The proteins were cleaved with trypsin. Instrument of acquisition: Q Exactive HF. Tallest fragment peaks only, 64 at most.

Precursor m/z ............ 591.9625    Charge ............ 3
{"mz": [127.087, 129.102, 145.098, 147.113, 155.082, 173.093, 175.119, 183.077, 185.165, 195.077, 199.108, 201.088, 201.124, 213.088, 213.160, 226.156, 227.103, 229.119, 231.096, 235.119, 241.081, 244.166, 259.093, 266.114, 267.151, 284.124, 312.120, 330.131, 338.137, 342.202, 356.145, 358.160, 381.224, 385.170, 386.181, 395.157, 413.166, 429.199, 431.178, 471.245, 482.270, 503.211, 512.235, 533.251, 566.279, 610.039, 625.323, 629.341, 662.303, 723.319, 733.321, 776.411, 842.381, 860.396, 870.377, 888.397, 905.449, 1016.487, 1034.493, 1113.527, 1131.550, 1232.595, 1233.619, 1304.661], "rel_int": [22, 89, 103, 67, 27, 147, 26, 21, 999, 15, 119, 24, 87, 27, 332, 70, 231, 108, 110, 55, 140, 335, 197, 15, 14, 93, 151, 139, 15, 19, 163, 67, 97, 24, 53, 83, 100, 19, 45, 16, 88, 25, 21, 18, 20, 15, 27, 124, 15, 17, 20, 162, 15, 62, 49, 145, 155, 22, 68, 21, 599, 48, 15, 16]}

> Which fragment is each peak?
147.113 → y(1)
244.166 → y(2)
381.224 → y(3)
482.270 → y(4)
629.341 → y(5)
776.411 → y(6)
905.449 → y(7)
1034.493 → y(8)
1131.550 → y(9)
566.279 → y(9) 2+
1232.595 → y(10)
213.160 → b(2)
342.202 → b(3)
471.245 → b(4)
129.102 → y(1)-H2O
226.156 → y(2)-H2O
1016.487 → y(8)-H2O
1113.527 → y(9)-H2O
625.323 → b(6)-H2O
185.165 → a(2)
145.098 → int. AT-CO
155.082 → int. AT-H2O
173.093 → int. AT
183.077 → int. EA-H2O
199.108 → int. TP
201.088 → int. EA
201.124 → int. VE-CO
227.103 → int. PE
229.119 → int. VE
231.096 → int. EE-CO
235.119 → int. HP
241.081 → int. EE-H2O
259.093 → int. EE
312.120 → int. EEA-H2O
330.131 → int. EEA
338.137 → int. PEE-H2O
356.145 → int. PEE
358.160 → int. VEE
386.181 → int. FTH
429.199 → int. VEEA
431.178 → int. EEAT
503.211 → int. PEEF
533.251 → int. FFTH

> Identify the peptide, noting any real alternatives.
IVEEATPEEFFTHPK
Match confidence: confident, 99%

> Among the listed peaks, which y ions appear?
y1, y2, y3, y4, y5, y6, y7, y8, y9 and y10.

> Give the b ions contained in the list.
b2, b3 and b4.

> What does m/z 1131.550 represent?
The ion y(9) accounts for m/z 1131.550: the last 9 residues (PEEFFTHPK), charge 1+.

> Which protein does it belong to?
ABC-type polar-amino-acid transporter (gluA, A0A4Y4B3Q7, Microbacterium maritypicum), residues 221 to 235 (other genes whose proteins hold it: 2).